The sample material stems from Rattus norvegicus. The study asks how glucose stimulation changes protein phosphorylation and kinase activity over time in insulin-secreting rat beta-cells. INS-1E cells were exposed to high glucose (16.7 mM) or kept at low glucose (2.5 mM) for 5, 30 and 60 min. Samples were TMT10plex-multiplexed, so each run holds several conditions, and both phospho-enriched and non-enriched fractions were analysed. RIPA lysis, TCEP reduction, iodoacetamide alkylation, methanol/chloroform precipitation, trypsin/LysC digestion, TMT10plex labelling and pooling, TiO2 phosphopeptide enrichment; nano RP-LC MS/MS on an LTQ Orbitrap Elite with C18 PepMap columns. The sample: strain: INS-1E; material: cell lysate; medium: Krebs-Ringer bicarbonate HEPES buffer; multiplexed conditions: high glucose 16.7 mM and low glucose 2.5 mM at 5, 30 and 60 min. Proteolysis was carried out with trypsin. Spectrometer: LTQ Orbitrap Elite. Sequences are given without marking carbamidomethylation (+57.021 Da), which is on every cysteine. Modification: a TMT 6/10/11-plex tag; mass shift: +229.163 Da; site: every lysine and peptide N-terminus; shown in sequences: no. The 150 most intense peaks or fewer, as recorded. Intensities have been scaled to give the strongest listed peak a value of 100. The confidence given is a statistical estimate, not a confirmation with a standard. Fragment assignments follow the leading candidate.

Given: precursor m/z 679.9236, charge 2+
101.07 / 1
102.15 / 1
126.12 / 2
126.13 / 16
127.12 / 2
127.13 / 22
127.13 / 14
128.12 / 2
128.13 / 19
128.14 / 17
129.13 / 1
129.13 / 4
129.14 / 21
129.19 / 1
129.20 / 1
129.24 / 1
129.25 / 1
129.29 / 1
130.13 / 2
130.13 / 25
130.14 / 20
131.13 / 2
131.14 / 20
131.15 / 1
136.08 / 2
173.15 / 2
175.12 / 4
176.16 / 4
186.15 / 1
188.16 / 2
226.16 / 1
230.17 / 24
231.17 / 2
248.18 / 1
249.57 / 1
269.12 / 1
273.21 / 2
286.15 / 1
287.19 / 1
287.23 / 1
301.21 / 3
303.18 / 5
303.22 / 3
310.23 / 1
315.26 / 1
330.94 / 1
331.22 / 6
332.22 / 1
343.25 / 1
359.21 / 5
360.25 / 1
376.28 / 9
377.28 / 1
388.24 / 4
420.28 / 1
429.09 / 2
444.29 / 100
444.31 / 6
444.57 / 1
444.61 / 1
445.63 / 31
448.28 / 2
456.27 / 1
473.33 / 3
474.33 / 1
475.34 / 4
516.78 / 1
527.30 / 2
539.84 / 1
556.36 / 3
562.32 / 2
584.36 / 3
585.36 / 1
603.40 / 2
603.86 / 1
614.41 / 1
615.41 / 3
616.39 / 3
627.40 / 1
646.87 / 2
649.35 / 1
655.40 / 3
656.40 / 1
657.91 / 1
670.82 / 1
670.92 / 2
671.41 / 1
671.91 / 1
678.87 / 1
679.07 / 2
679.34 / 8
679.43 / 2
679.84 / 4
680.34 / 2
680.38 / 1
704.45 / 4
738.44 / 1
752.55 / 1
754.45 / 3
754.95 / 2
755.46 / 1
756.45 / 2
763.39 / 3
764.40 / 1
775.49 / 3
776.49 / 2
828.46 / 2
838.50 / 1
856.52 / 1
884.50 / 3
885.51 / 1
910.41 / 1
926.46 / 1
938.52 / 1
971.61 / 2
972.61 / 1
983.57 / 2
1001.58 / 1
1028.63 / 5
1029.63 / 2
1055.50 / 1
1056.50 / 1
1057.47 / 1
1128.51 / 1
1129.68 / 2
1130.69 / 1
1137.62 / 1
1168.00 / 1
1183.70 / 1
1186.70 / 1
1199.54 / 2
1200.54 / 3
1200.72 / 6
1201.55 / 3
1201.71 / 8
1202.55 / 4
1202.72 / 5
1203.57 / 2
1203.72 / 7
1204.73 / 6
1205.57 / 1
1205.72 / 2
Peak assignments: 376.28 y1 +K; 475.34 y2 +V; 603.40 y3 +Q; 704.45 y4 +T; 775.49 y5 +A; 971.61 y7 +PV; 1028.63 y8 +G; 331.22 b1 +T; 388.24 b2 +G; 584.36 b4 +PV; 655.40 b5 +A; 756.45 b6 +T; 884.50 b7 +Q; 983.57 b8 +V; 738.44 b6-18; 303.22 a1; 360.25 a2; 556.36 a4; 627.40 a5; 670.92 precursor-18^2+; 671.41 precursor-17^2+; 101.07 Q immonium; 230.17 tag ion; 126.12 reporter; 126.13 reporter; 127.12 reporter; 127.13 reporter; 127.13 reporter; 128.12 reporter; 128.13 reporter; 128.14 reporter; 129.13 reporter; 129.13 reporter; 129.14 reporter; 130.13 reporter; 130.13 reporter; 130.14 reporter; 131.13 reporter; 131.14 reporter; 131.15 reporter; 231.17 tag ion M+1; 332.22 b1 M+1; 377.28 y1 M+1; 585.36 b4 M+1; 656.40 b5 M+1; 671.91 precursor-17^2+ M+1; 776.49 y5 M+1; 885.51 b7 M+1; 972.61 y7 M+1; 1029.63 y8 M+1
Match: TGPVATQVK (prob. 99%)
Calculated monoisotopic mass: 1357.8335 Da
Mass error: -0.6 ppm
Explained intensity: 48%
Cleavages seen: 7 of 8
Measured neutral mass: 1357.833 Da